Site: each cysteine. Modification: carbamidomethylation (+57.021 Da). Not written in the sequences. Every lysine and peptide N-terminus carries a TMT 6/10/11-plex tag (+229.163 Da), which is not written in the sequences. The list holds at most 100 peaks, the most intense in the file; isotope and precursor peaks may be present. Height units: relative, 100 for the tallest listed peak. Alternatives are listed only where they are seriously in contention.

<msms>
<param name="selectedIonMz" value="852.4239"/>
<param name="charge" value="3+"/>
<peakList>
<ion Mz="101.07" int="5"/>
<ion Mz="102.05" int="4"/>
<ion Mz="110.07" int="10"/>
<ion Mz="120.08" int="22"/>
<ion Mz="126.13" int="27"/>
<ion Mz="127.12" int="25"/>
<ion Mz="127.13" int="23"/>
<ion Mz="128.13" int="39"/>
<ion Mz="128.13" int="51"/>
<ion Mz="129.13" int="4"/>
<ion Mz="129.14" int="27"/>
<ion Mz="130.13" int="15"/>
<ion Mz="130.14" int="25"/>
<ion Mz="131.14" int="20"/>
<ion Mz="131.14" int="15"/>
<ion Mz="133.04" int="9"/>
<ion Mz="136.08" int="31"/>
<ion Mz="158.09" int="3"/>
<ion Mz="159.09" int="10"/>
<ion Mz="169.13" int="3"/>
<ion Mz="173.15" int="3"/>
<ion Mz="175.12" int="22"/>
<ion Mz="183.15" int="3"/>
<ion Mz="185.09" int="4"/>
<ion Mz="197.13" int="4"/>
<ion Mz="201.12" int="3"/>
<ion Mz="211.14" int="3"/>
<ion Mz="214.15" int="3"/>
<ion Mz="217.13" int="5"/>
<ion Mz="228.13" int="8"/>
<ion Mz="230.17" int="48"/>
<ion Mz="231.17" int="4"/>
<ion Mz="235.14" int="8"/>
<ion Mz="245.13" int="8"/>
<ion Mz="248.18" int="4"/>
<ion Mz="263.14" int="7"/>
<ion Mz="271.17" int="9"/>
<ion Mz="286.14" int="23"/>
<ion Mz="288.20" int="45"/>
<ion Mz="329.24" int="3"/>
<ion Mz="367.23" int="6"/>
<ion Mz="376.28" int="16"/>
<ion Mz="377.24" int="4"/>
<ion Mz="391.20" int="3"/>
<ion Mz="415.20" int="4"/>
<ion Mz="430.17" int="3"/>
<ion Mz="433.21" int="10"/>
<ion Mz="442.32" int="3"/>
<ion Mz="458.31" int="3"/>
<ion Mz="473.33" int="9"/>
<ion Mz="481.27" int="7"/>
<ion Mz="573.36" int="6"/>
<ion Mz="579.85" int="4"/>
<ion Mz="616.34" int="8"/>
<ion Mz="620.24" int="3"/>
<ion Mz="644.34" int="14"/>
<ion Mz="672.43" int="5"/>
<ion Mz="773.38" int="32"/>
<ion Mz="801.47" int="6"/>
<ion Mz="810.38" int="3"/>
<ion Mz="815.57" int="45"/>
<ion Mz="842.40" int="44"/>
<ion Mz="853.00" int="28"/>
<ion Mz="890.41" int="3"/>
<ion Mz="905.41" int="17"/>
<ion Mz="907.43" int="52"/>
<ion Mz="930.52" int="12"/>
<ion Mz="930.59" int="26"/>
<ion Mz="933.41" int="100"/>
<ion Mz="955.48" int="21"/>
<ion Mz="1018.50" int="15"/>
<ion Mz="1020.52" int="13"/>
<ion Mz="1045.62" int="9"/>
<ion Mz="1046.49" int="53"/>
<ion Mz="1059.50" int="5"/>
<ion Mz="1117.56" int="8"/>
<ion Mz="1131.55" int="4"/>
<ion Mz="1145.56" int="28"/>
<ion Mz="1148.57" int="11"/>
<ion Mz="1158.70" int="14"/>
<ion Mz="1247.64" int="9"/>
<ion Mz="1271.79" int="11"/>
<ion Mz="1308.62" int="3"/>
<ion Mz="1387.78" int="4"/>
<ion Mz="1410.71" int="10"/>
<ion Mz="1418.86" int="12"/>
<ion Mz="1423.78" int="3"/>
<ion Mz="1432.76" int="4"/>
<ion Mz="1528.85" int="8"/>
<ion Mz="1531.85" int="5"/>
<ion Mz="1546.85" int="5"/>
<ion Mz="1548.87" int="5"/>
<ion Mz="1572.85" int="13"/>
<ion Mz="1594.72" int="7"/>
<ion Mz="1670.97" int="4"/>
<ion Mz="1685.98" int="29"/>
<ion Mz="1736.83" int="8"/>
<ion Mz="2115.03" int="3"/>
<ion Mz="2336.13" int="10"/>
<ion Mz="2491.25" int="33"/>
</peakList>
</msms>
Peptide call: HNYECLVYVQLPFMEDLR
Reliability: near certain, 99%
Molecular formula: C113[13C]4H176N27[15N]O32S2
Theoretical neutral mass: 2554.2551 Da
Error: -2.1 ppm
Organism: Homo sapiens
Neutral mass: 2554.250 Da
Peaks accounted for: 175.12 -> y1 | 288.20 -> y2 | 810.38 -> y6 | 907.43 -> y7 | 1020.52 -> y8 | 1148.57 -> y9 | 1247.64 -> y10 | 1410.71 -> y11 | 367.23 -> b1 | 481.27 -> b2 | 644.34 -> b3 | 773.38 -> b4 | 933.41 -> b5 | 1046.49 -> b6 | 1145.56 -> b7 | 1308.62 -> b8 | 158.09 -> y1-17 | 271.17 -> y2-17 | 890.41 -> y7-17 | 1131.55 -> y9-17 | 616.34 -> a3 | 905.41 -> a5 | 1018.50 -> a6 | 1117.56 -> a7 | 183.15 -> internal-LP-28 | 211.14 -> internal-LP | 217.13 -> internal-PF-28 | 228.13 -> internal-VQ | 235.14 -> internal-VY-28 | 245.13 -> internal-PF | 263.14 -> internal-VY | 391.20 -> internal-YVQ | 620.24 -> internal-PFMED | 101.07 -> immonium Q | 102.05 -> immonium E | 110.07 -> immonium H | 120.08 -> immonium F | 133.04 -> immonium C(cam) | 136.08 -> immonium Y | 230.17 -> tag ion | 126.13 -> reporter ion | 127.12 -> reporter ion | 127.13 -> reporter ion | 128.13 -> reporter ion | 128.13 -> reporter ion | 129.13 -> reporter ion | 129.14 -> reporter ion | 130.13 -> reporter ion | 130.14 -> reporter ion | 131.14 -> reporter ion | 131.14 -> reporter ion | 231.17 -> tag ion M+1

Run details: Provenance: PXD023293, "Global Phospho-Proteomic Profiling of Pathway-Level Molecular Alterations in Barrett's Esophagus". Organism of origin: Homo sapiens. Sample conditions: material: esophageal biopsy; multiplexed: Barrett's esophagus, paired adjacent normal and non-Barrett's control biopsies. Proteins were cut into peptides with trypsin. The instrument was Q Exactive HF-X. The software merged each recognised isotope cluster into one peak at charge 1.